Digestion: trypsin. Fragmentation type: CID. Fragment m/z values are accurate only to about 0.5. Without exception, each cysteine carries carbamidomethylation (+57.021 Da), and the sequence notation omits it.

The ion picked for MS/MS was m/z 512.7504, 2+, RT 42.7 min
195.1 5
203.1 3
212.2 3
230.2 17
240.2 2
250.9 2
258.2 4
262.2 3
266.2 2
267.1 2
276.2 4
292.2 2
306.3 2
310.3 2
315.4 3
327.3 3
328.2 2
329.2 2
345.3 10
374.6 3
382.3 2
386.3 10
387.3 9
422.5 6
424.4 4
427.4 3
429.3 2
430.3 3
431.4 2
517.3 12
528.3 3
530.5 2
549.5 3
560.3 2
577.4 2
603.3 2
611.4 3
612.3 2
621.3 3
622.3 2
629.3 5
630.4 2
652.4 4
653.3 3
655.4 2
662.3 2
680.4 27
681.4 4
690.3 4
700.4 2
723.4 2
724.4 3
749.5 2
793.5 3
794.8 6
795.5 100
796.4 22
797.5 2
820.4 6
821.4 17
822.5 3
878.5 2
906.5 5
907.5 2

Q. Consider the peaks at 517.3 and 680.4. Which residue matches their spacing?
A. The peaks are 163.1 apart, matching tyrosine (Y) with residue mass 163.1.

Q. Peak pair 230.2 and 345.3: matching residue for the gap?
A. The residue matching the gap of 115.1 is aspartate (D), residue mass 115.0.

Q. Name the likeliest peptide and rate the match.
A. TQDYIQEK [secure]

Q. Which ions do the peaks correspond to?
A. y2 = 276.2, y4 = 517.3, y5 = 680.4, y6 = 795.5, b2 = 230.2, b3 = 345.3, b5 = 621.3, y2-18 = 258.2, y3-18 = 386.3, y7-17 = 906.5, b2-18 = 212.2, b3-18 = 327.3, b5+i = 622.3, y5+i = 681.4, y6+i = 796.4, y7-17+i = 907.5

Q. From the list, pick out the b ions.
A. b2, b3 and b5.